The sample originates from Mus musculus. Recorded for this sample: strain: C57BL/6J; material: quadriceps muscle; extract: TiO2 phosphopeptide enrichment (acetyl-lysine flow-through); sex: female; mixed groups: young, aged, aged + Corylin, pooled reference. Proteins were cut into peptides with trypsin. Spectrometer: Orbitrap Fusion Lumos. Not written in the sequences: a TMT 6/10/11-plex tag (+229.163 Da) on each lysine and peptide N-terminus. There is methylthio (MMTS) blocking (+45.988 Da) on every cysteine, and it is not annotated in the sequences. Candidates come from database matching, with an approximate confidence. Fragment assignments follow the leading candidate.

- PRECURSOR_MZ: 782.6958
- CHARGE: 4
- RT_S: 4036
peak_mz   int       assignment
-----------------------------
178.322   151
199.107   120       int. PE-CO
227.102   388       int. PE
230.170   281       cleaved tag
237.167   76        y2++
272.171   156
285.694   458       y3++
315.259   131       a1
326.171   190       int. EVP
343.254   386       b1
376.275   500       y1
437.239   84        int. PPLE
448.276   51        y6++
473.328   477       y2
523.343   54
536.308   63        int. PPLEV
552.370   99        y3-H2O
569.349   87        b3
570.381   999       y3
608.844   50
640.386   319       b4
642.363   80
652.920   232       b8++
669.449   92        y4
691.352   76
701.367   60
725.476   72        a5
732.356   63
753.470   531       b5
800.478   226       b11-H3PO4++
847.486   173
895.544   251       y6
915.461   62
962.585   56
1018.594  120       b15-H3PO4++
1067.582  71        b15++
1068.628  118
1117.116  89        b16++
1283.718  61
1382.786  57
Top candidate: IPEAIPPKPES(ph)PPLEVPEVPPK
Estimated probability: 99%
Elemental formula: C135[13C]12H239N27[15N]3O41P; Theoretical neutral mass: 3126.7590 Da; Precursor error: -1.6 ppm; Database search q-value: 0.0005; Protein match: Titin (Ttn, A2ASS6)